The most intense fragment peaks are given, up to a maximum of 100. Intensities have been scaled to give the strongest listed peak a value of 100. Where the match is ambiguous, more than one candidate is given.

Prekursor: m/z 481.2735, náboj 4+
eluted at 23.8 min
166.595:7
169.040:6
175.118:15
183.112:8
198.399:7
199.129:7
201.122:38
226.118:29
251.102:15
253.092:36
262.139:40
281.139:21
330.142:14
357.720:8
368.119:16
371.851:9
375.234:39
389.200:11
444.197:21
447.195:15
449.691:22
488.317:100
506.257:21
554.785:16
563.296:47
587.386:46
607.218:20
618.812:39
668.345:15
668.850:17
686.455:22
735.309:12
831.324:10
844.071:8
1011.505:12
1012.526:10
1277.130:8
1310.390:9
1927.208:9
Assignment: AKVEKDPENPQVVLTVR
Posterior probability: 90%
PTMs: none; Monoisotopic mass: 1921.0633 Da; Error: +0.8 ppm; Share of listed intensity explained: 52%; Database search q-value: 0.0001; Protein: DNA-binding response regulator MtrA (mtrA, A0QTK2); Residues: 203-219; Organism: Mycolicibacterium smegmatis; Observed mass: 1921.065 Da
Ion assignments: 175.118 = y1+; 183.112 = b2-NH3+; 201.122 = int TV; 226.118 = int PQ; 375.234 = y3+; 488.317 = y4+; 506.257 = b9++; 554.785 = b10++; 587.386 = y5+; 618.812 = b11++; 668.345 = b12++; 668.850 = b12++ M+1; 686.455 = y6+; 1011.505 = b9+

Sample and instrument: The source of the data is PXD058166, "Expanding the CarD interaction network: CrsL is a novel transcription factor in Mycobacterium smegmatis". Species of origin: Mycolicibacterium smegmatis. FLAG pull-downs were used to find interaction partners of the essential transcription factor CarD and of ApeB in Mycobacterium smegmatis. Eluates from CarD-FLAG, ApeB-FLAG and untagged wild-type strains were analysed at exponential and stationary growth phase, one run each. The protease here was trypsin. These are HCD spectra acquired on Orbitrap Fusion Lumos.